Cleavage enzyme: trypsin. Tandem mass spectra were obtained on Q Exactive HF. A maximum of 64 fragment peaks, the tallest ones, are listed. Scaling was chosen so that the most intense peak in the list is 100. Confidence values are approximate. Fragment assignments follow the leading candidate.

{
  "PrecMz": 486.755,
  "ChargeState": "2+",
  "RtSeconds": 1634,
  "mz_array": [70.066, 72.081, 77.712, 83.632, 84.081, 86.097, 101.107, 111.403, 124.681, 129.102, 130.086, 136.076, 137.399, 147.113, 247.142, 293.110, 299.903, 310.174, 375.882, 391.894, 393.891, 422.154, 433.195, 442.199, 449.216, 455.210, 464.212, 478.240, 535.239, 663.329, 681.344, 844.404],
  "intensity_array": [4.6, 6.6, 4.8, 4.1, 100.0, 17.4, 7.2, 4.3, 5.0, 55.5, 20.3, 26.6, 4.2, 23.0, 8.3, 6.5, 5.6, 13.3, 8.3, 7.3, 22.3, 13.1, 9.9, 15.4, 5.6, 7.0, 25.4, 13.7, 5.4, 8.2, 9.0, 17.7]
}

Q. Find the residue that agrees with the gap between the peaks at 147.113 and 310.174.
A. For a gap of 163.061, the match is tyrosine (Y), with residue mass 163.063.

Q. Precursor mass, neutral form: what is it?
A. 971.495 Da [(m/z − 1.00728) × 2].

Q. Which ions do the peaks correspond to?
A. 84.081 -> immonium K-NH3, 86.097 -> immonium L/I, 101.107 -> a1, 129.102 -> y1-H2O, 130.086 -> y1-NH3, 136.076 -> immonium Y, 147.113 -> y1, 310.174 -> y2, 422.154 -> int YEE, 478.240 -> precursor-NH3^2, 535.239 -> int YEEI, 663.329 -> b5, 681.344 -> y5, 844.404 -> y6

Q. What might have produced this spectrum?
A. KYEEIYK [confident, 98%]

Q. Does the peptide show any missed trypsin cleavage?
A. The chain stayed uncut after K1, which makes 1.

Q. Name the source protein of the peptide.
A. AppA (BATR1942_03325, A0ABM5LVI0), residues 490 to 496.

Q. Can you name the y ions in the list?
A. y1, y2, y5 and y6.

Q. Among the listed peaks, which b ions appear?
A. b5.